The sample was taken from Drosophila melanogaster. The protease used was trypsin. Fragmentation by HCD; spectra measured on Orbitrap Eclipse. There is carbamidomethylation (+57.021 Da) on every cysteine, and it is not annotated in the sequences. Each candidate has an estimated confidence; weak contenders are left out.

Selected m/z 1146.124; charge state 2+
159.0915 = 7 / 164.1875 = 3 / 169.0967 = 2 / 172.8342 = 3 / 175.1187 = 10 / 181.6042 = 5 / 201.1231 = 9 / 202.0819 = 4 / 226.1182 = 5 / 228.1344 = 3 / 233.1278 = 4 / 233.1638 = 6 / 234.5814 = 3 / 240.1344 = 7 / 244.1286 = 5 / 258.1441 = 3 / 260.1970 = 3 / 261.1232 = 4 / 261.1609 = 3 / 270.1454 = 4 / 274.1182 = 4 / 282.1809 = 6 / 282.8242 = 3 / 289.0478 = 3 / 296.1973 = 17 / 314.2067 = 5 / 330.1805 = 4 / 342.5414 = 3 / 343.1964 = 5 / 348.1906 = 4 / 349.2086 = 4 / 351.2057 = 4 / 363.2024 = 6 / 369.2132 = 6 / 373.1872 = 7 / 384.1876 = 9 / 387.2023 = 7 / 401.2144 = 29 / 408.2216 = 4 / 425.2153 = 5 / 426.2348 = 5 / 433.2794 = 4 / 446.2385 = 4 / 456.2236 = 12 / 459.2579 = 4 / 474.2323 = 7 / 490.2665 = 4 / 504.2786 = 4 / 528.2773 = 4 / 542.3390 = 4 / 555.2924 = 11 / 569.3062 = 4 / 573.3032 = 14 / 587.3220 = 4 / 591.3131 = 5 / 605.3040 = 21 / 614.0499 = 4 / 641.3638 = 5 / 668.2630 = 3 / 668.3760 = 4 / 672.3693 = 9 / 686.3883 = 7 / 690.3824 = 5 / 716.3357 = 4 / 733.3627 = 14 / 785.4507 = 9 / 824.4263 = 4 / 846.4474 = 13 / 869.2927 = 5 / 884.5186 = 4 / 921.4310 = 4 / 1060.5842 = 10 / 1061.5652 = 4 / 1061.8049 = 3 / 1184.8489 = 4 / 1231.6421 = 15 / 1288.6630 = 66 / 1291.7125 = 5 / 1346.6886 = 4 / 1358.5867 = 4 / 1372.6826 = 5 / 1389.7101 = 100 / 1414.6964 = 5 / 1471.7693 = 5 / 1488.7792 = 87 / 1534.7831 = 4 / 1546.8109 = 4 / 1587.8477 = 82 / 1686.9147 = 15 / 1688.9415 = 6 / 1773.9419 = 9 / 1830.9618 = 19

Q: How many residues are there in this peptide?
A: Residue count: 22.

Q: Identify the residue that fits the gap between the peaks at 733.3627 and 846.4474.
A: Between the peaks lies a gap of 113.0847, matching leucine or isoleucine (L/I), for which the residue mass is 113.0841.

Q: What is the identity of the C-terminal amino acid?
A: Arginine, symbol R.

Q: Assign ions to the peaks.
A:
y1 175.1187
y3 401.2144
y5 605.3040
y6 733.3627
y7 846.4474
y11 1231.6421
y12 1288.6630
y13 1389.7101
y14 1488.7792
y15 1587.8477
y17 1773.9419
y18 1830.9618
b2 201.1231
b3 314.2067
y3-NH3 384.1876
y6-NH3 716.3357
y13-NH3 1372.6826
b3-H2O 296.1973
b6-H2O 587.3220
b7-H2O 686.3883
b8-H2O 785.4507
b9-H2O 884.5186
int. GSV-H2O 226.1182
int. LF-CO 233.1638
int. VTG-H2O 240.1344
int. GSV 244.1286
int. VTG 258.1441
int. LF 261.1609
int. SLF-H2O 330.1805
int. GSVV 343.1964
int. SLF 348.1906
int. LQGF 446.2385

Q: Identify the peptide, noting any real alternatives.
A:
1. LSLFGSVVVTGGNTLLQGFPER - very strong

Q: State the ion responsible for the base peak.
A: What appears at m/z 1389.7101 is y13, namely the last 13 residues (TGGNTLLQGFPER), charge 1+.